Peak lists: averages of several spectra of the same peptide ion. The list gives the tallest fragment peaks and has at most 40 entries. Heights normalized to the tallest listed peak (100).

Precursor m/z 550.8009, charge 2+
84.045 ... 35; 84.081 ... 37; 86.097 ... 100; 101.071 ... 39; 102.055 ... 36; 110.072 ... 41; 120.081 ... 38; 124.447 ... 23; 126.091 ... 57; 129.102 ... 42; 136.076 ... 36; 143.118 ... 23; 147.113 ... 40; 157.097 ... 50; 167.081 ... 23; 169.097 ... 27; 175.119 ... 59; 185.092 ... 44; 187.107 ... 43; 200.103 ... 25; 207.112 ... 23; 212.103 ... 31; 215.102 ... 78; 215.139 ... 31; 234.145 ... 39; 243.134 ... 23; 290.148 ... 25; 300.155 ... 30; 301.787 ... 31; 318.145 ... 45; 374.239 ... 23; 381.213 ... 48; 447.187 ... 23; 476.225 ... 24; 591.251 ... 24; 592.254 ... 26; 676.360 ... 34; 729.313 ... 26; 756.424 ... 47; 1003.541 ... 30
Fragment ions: [(147.113, "y1 +K"), (374.239, "y3 +NL"), (1003.541, "y9"), (185.092, "b2 +PS"), (129.102, "y1-18"), (167.081, "b2-18"), (157.097, "a2"), (84.045, "imm(E-18)"), (84.081, "imm(K-17)"), (86.097, "imm(L/I)"), (101.071, "imm(Q)"), (102.055, "imm(E)")]
Matches:
1. PSETAQLNLK, fairly high
Elemental formula: C47H81N13O17
Calculated mass: 1099.5873 Da
Intensity explained: 34%
Bonds covered: 4 of 9
Protein's organism: Escherichia coli

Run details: Sample source (organism): Escherichia coli. Dissociation method: HCD.